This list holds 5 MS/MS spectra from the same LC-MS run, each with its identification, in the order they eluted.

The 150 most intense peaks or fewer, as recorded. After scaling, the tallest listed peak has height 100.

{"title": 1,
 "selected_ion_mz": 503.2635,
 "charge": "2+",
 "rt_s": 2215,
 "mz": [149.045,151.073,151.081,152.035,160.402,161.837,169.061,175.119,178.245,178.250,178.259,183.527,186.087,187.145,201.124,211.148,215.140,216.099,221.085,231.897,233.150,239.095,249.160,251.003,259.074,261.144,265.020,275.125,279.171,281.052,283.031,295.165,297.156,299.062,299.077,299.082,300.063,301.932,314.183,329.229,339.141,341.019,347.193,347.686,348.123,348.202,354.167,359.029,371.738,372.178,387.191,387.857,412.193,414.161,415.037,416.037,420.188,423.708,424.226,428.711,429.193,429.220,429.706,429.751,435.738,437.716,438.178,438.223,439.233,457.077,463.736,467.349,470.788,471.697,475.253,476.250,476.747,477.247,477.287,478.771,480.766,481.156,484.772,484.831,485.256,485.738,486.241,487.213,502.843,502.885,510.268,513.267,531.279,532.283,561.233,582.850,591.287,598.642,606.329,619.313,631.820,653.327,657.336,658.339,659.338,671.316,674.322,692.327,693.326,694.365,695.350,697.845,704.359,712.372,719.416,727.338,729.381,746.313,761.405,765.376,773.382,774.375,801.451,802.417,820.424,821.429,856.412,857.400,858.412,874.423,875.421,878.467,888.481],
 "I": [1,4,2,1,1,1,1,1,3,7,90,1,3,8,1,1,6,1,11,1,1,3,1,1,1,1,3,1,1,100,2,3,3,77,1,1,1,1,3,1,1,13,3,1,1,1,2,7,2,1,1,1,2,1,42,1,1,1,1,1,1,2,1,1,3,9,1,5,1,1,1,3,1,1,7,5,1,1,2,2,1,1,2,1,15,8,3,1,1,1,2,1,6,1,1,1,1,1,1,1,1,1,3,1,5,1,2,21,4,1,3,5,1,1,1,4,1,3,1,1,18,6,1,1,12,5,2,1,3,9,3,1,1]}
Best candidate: TLSTQQNTL
Conf.: strong
Modifications: none
Intensity explained: 11%
From protein: Ubiquitin-associated protein 2-like (UBAP2L, Q14157)
Observed mass: 1004.512 Da
Residues the ladder does not order: T1-L2, T4-Q5
Explained peaks:
233.15 → y(2)
347.19 → y(3)
475.25 → y(4)
704.36 → y(6)
215.14 → b(2)
531.28 → b(5)
659.34 → b(6)
773.38 → b(7)
874.42 → b(8)
513.27 → b(5)-H2O
856.41 → b(8)-H2O
857.40 → b(8)-NH3
187.15 → a(2)
532.28 → b(5) iso1
875.42 → b(8) iso1

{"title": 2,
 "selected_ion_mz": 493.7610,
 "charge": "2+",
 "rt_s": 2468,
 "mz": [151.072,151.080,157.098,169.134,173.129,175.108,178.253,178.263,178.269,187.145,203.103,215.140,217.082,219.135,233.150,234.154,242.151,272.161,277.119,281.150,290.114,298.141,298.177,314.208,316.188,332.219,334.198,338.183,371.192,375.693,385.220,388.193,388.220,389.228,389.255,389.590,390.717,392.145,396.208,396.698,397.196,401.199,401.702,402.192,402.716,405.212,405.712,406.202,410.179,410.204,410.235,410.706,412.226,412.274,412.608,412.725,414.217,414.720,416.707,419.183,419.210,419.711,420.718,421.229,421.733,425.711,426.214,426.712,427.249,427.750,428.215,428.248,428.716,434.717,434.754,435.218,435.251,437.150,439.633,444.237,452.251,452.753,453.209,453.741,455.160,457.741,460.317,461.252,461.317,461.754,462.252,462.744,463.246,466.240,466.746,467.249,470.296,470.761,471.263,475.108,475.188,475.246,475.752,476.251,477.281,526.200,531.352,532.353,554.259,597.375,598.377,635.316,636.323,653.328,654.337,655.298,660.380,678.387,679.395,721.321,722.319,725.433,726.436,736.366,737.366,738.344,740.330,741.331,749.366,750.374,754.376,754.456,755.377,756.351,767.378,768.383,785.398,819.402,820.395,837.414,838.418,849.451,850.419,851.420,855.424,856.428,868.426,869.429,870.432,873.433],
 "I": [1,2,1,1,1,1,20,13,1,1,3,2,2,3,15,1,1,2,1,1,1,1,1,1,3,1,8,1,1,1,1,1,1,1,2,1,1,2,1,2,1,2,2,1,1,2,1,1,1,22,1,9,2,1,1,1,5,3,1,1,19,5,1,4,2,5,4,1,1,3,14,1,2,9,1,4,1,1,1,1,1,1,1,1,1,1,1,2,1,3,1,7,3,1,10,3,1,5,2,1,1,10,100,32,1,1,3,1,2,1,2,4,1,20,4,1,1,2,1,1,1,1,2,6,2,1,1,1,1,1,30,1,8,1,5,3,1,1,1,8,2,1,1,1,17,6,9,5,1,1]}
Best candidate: SLHDTVTTL
Conf.: very strong
Modifications: none
Intensity explained: 32%
From protein: Vacuolar protein sorting-associated protein 16 homolog (VPS16, Q9H269)
Observed mass: 985.507 Da
Residues the ladder does not order: S1-H3
Explained peaks:
233.15 → y(2)
334.20 → y(3)
338.18 → b(3)
453.21 → b(4)
554.26 → b(5)
653.33 → b(6)
754.38 → b(7)
855.42 → b(8)
428.22 → b(8)^2
215.14 → y(2)-H2O
316.19 → y(3)-H2O
635.32 → b(6)-H2O
736.37 → b(7)-H2O
837.41 → b(8)-H2O
419.21 → b(8)-H2O^2
173.13 → a(2)
234.15 → y(2) iso1
419.71 → b(8)-H2O^2 iso1
428.72 → b(8)^2 iso1
636.32 → b(6)-H2O iso1
654.34 → b(6) iso1
737.37 → b(7)-H2O iso1
755.38 → b(7) iso1
838.42 → b(8)-H2O iso1
856.43 → b(8) iso1
Likely also present: GSYM[Oxidation]AKLTV, 2+, precursor 493.25. Ions: y(2) 219.14, y(3) 332.22, b(4) 455.16, y(4) 460.32, b(5) 526.20, y(5) 531.35, y(6) 678.39, b(7) 767.38, b(8) 868.43

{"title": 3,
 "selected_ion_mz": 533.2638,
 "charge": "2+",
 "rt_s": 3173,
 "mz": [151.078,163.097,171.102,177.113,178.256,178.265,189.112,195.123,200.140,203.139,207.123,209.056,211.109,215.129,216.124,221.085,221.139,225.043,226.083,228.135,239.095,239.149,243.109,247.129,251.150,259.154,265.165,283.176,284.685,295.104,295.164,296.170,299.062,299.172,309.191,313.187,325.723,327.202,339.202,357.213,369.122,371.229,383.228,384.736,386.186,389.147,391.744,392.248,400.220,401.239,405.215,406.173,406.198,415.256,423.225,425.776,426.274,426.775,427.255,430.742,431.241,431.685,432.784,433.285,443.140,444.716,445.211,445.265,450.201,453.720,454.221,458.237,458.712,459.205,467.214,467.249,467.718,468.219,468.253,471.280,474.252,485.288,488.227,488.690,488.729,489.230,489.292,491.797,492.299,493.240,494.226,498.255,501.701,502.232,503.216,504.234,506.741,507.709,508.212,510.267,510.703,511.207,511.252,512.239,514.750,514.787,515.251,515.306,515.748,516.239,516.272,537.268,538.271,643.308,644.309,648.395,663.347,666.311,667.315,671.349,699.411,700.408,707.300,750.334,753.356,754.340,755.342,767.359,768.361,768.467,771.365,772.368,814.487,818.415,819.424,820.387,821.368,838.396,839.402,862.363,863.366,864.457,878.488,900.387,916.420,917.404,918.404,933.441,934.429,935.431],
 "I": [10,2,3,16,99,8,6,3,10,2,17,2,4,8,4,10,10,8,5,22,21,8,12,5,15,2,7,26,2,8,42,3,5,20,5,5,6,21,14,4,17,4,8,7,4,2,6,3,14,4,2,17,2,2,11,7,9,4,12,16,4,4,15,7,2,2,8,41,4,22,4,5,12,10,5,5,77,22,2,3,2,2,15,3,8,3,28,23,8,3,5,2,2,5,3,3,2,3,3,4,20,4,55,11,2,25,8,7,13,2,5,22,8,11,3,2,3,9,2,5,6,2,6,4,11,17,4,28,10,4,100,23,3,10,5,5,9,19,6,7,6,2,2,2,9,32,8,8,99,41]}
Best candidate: NLATENQYL
Conf.: very strong
Modifications: none
Intensity explained: 40%
From protein: Cell cycle progression protein 1 (CCPG1, Q9ULG6)
Observed mass: 1064.513 Da
Residues the ladder does not order: N1-L2
Explained peaks:
295.16 → y(2)
423.23 → y(3)
537.27 → y(4)
666.31 → y(5)
767.36 → y(6)
838.40 → y(7)
228.14 → b(2)
299.17 → b(3)
400.22 → b(4)
643.31 → b(6)
771.37 → b(7)
934.43 → b(8)
405.22 → y(3)-H2O
406.20 → y(3)-NH3
750.33 → y(6)-NH3
820.39 → y(7)-H2O
821.37 → y(7)-NH3
211.11 → b(2)-NH3
511.25 → b(5)-H2O
512.24 → b(5)-NH3
753.36 → b(7)-H2O
754.34 → b(7)-NH3
916.42 → b(8)-H2O
917.40 → b(8)-NH3
200.14 → a(2)
406.17 → internal-NQY
296.17 → y(2) iso1
538.27 → y(4) iso1
644.31 → b(6) iso1
667.32 → y(5) iso1
755.34 → b(7)-NH3 iso1
768.36 → y(6) iso1
772.37 → b(7) iso1
839.40 → y(7) iso1
918.40 → b(8)-NH3 iso1
935.43 → b(8) iso1

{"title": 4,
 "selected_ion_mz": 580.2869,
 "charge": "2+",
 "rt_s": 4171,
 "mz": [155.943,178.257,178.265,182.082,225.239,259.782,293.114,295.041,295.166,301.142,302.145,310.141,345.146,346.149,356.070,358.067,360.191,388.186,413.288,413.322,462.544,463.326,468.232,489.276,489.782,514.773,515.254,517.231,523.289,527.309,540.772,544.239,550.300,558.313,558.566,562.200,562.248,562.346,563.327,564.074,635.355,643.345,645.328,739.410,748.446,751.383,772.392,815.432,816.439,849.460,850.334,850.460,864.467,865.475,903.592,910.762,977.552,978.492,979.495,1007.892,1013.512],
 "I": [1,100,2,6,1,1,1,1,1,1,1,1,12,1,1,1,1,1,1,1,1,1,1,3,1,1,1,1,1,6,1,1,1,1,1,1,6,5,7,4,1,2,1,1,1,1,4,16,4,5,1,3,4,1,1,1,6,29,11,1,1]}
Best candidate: [Gln->pyro-Glu]-QLYEKGLYY
Conf.: very strong
Modifications: cyclisation to pyroglutamate on the N-terminus
Intensity explained: 34%
From protein: WD repeat-containing protein 19 (WDR19, Q8NEZ3)
Observed mass: 1158.559 Da
Residues the ladder does not order: Q1-L2, G6-L7
Explained peaks:
182.08 → y(1)
345.15 → y(2)
515.25 → y(4)
643.35 → y(5)
772.39 → y(6)
468.23 → y(7)^2
388.19 → b(3)
517.23 → b(4)
645.33 → b(5)
815.43 → b(7)
978.49 → b(8)
360.19 → a(3)
346.15 → y(2) iso1
816.44 → b(7) iso1
979.50 → b(8) iso1

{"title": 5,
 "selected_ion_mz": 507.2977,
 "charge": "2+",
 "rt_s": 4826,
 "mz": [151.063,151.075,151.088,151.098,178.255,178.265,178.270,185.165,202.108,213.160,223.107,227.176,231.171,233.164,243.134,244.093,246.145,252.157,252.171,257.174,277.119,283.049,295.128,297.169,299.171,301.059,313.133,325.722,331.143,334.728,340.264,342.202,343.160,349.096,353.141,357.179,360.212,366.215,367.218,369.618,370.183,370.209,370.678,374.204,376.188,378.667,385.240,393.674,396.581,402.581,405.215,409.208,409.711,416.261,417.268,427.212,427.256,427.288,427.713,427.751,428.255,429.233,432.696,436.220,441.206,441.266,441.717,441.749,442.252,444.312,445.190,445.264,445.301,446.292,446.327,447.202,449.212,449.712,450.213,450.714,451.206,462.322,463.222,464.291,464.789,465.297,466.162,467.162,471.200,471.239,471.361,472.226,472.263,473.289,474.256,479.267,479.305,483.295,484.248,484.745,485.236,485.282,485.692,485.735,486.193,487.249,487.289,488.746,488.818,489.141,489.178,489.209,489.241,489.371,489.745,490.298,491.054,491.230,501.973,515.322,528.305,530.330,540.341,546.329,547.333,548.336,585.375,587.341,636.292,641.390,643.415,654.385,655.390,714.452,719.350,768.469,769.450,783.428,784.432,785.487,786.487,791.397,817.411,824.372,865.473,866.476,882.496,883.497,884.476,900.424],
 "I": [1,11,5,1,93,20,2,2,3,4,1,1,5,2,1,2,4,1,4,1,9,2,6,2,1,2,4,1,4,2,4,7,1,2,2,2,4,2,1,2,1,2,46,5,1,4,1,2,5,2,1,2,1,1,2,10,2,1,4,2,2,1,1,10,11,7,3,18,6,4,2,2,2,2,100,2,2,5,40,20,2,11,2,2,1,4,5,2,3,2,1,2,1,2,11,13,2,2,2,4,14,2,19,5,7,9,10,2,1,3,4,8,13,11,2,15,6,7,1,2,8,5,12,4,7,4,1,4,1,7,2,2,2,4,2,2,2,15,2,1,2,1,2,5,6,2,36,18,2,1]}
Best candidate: LLAELNEVL
Conf.: strong
Modifications: none
Intensity explained: 14%
From protein: Coiled-coil and C2 domain-containing protein 1A (CC2D1A, Q6P1N0)
Observed mass: 1012.581 Da
Residues the ladder does not order: A3-E4
Explained peaks:
231.17 → y(2)
360.21 → y(3)
474.26 → y(4)
587.34 → y(5)
227.18 → b(2)
427.26 → b(4)
540.34 → b(5)
654.39 → b(6)
783.43 → b(7)
882.50 → b(8)
213.16 → y(2)-H2O
342.20 → y(3)-H2O
865.47 → b(8)-NH3
655.39 → b(6) iso1
784.43 → b(7) iso1
866.48 → b(8)-NH3 iso1
883.50 → b(8) iso1

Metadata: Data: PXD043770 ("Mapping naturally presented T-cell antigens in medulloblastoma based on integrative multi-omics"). In terms of species, the sample is from Homo sapiens. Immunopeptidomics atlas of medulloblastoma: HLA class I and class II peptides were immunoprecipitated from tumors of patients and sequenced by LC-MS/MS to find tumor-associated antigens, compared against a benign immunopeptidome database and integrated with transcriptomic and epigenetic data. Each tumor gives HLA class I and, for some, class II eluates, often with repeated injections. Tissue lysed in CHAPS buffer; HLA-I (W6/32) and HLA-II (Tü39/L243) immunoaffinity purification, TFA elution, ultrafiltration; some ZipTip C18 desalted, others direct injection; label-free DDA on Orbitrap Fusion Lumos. Prep note: protease digestion skipped. The instrument in this experiment was Orbitrap Fusion Lumos; ions were fragmented by CID.